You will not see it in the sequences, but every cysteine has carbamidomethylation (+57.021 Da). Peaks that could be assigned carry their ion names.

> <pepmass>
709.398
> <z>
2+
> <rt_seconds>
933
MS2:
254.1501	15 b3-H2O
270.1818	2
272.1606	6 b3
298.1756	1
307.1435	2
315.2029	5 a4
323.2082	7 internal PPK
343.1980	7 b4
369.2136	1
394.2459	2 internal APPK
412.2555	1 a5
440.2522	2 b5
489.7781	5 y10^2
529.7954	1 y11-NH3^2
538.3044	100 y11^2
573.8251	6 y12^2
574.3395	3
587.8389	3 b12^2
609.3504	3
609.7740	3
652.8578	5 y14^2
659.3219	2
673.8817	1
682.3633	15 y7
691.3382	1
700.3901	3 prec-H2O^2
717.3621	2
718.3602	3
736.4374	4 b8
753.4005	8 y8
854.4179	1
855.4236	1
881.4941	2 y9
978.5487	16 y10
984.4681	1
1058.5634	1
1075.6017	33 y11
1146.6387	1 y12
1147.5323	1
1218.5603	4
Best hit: LSAAPPKAPANRPGA
How sure: very strong
Formula: C62H104N20O18 | Monoisotopic mass: 1416.7837 Da | Explained intensity: 88% | Bond coverage: 8 of 14 | Source protein: histidine kinase (MXAN_0612, Q1DEP3) | Cleavage: one end was not made by the enzyme | Order not shown by the fragments: S2-A3, P9-R12, P13-A15

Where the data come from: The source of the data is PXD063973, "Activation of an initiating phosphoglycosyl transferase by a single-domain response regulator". Organism(s): Myxococcus xanthus DK 1622. Sample conditions: strain: DK1622 background; material: cells. The peptides come from proteins digested with trypsin. Run on Orbitrap Exploris 480, fragmented with HCD.